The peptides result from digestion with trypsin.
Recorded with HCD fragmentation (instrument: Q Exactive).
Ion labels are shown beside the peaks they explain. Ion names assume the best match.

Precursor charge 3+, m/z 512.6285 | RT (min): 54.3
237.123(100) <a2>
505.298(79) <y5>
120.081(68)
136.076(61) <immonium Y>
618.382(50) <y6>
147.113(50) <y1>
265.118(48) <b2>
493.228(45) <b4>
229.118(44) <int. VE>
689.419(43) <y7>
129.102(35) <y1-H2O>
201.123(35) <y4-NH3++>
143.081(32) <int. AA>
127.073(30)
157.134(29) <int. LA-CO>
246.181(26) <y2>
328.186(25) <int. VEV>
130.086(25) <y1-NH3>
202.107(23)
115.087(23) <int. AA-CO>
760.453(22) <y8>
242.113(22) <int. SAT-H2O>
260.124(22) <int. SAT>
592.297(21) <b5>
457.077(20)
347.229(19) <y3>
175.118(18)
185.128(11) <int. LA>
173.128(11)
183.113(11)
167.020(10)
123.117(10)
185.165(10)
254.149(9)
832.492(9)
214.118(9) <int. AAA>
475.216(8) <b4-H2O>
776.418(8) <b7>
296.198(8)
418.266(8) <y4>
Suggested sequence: TYVEVLAAALSATVK
Match confidence: confident, 99%
Mods: none; Chemical formula: C70H118N16O22; Matched intensity: 79%; Backbone bonds with an ion: 11 of 14; From protein: Beta-galactosidase (CHR60_00215, A0A2A7B9Y0); Protein positions: 66-80